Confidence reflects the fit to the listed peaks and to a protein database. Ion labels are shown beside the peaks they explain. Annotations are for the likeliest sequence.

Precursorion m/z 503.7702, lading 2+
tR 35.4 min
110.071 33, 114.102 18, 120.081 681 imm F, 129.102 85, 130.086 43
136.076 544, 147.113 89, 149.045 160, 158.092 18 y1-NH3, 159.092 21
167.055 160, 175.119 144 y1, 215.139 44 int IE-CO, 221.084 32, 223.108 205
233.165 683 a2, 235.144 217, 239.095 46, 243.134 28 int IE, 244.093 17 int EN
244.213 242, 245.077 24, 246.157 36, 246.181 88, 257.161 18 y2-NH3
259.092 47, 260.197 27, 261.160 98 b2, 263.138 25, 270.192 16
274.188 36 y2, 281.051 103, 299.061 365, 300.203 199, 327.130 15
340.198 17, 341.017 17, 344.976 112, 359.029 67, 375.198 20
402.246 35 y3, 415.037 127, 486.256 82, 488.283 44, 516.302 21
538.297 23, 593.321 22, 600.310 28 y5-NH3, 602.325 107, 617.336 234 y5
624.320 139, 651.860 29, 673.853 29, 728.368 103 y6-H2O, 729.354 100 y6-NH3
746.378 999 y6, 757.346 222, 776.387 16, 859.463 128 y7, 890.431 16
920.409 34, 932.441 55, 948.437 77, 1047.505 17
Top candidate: FIENTQVR
Probability correct: 99%
Also possible: n/a
Modifications: none
Monoisotopic mass: 1005.5243 Da
Precursor error: +1.5 ppm
Share of listed intensity explained: 45%
Cleavages seen: 6 of 7
Taxon: Entamoeba histolytica
Measured neutral mass: 1005.526 Da
Residues the ladder does not order: N4-T5

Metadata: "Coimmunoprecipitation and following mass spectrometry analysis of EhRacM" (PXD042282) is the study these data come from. The sample was taken from Entamoeba histolytica HM-1:IMSS. Sample conditions: strain: HM-1:IMSS; material: trophozoites; genotype: empty vector (pEhEx-HA mock); treatment: DSP crosslinking; medium: BIS medium; extract: anti-HA co-immunoprecipitation eluate. The digesting enzyme was trypsin. The peptides were measured on Orbitrap Fusion Lumos.